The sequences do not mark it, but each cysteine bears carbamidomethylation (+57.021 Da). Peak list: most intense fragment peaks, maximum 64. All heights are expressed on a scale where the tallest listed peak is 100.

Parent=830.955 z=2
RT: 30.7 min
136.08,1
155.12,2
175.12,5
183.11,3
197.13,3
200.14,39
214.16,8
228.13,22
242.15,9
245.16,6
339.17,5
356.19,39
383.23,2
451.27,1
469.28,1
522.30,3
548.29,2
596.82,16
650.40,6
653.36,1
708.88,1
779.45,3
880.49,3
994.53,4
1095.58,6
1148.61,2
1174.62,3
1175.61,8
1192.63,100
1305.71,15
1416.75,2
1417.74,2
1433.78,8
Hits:
#1 NIQLPTNTEKAYLR	0.99
Calculated monoisotopic mass: 1659.8944 Da | Bonds covered: 11 of 13
Assignments:
m/z 175.12: y1
m/z 451.27: y3
m/z 522.30: y4
m/z 650.40: y5
m/z 779.45: y6
m/z 880.49: y7
m/z 994.53: y8
m/z 1095.58: y9
m/z 548.29: y9^2
m/z 1192.63: y10
m/z 596.82: y10^2
m/z 1305.71: y11
m/z 653.36: y11^2
m/z 1433.78: y12
m/z 228.13: b2
m/z 356.19: b3
m/z 469.28: b4
m/z 1174.62: y10-H2O
m/z 1175.61: y10-NH3
m/z 1416.75: y12-NH3
m/z 708.88: y12-NH3^2
m/z 339.17: b3-NH3
m/z 200.14: a2
m/z 214.16: internal-IQ-CO
m/z 242.15: internal-IQ
m/z 136.08: Imm-Y

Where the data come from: The enzyme used for digestion was trypsin. The measurements were made on Q Exactive.